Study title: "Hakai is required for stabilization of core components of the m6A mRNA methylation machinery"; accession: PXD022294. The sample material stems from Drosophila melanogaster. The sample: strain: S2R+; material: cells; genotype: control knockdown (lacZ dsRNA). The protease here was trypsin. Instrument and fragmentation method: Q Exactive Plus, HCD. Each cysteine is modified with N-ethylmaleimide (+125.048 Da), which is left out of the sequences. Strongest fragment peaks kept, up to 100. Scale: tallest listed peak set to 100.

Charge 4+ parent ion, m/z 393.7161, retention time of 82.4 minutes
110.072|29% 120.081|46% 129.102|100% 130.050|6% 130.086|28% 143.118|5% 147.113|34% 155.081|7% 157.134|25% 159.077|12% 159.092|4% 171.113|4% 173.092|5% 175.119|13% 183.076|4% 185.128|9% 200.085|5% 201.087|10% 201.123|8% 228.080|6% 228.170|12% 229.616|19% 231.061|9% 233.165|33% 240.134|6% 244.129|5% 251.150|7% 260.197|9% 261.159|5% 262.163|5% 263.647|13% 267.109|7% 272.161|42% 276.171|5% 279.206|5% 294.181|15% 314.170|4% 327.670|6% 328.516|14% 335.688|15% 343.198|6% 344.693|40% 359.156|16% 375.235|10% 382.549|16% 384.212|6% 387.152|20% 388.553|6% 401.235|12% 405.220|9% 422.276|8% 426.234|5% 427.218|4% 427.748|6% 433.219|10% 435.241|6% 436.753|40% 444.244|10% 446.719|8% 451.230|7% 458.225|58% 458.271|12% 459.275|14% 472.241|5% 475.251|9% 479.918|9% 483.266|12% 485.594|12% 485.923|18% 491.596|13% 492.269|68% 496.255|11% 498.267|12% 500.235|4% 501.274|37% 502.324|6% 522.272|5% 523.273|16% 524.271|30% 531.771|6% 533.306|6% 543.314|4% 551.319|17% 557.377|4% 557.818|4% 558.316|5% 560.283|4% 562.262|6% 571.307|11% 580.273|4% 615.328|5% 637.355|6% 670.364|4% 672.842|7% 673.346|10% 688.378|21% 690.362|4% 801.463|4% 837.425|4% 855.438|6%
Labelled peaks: 147.113: y1 +K, 294.181: y2 +F, 422.276: y3 +K, 551.319: y4 +E, 688.378: y5 +H, 344.693: y5²⁺, 801.463: y6 +L, 401.235: y6²⁺, 436.753: y7²⁺ +A, 501.274: y8²⁺ +E, 557.818: y9²⁺ +I, 615.328: y10²⁺ +D, 672.842: y11²⁺ +D, 491.596: y12³⁺ +K, 228.170: b2 +VK, 343.198: b3 +D, 458.225: b4 +D, 229.616: b4²⁺, 571.307: b5 +I, 129.102: y1-H2O, 130.086: y1-NH3, 276.171: y2-H2O, 533.306: y4-H2O, 670.364: y5-H2O, 335.688: y5-H2O²⁺, 427.748: y7-H2O²⁺, 492.269: y8-H2O²⁺, 543.314: a5, 157.134: int. AL-CO, 173.092: int. EA-CO, 183.076: int. EA-H2O, 185.128: int. AL, 201.087: int. EA, 231.061: int. DD, 244.129: int. KD, 251.150: int. LH, 267.109: int. HE, 314.170: int. IEA, 359.156: int. KDD, 451.230: int. EALH, 472.241: int. KDDI, 110.072: immonium H, 120.081: immonium F, 558.316: y9²⁺ iso1, 673.346: y11²⁺ iso1
Ranking:
* VKDDIEALHEKFK (secure, 99%)
Precursor error: -0.1 ppm; Explained intensity: 60%; Bond coverage: 12 of 12; Protein: Dynein heavy chain, cytoplasmic (Dhc64C, P37276); Position in protein: 606-618; Order taken from the database: none